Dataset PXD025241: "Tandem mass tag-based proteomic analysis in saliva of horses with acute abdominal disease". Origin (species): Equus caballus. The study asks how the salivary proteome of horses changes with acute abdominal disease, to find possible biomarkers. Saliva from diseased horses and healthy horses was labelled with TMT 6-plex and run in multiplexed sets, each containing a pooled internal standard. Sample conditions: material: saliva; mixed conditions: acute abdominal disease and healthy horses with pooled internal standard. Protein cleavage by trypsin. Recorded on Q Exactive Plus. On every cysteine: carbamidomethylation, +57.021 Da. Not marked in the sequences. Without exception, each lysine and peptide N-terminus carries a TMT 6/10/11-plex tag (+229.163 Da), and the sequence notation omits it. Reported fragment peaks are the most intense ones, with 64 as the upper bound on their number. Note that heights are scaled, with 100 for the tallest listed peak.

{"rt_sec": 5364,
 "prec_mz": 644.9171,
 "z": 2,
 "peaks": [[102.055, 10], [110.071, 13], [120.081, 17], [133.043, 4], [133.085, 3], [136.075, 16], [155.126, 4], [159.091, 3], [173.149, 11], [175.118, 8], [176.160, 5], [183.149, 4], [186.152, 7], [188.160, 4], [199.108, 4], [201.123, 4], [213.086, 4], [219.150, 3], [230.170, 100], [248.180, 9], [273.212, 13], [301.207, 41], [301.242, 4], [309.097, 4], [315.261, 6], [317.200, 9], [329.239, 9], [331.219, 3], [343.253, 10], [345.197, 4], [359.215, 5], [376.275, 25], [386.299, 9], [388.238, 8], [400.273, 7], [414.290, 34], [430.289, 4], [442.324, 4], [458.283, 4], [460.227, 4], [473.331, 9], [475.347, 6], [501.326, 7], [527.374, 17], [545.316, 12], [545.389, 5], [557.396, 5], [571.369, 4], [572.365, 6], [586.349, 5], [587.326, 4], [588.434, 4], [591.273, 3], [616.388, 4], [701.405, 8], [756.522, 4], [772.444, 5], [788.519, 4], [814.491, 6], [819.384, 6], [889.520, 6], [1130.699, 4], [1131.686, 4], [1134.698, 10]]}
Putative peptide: SALAELVK (99%)
Mods: only the fixed ones
Chemical formula: C53[13C]8H107N11[15N]2O16
Bond coverage: 7 of 7
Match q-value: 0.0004
From protein: Albumin (ALB, P35747)
Location: 550-557
Species: Equus caballus
Measured neutral mass: 1287.820 Da
Termini: one end was not made by the enzyme
Stretches of unproven order: none
Identified fragments: {"376.275": "y1", "475.347": "y2", "588.434": "y3", "788.519": "y5", "317.200": "b1", "388.238": "b2", "501.326": "b3", "572.365": "b4", "701.405": "b5", "814.491": "b6", "473.331": "a3", "102.055": "immonium E", "230.170": "cleaved tag"}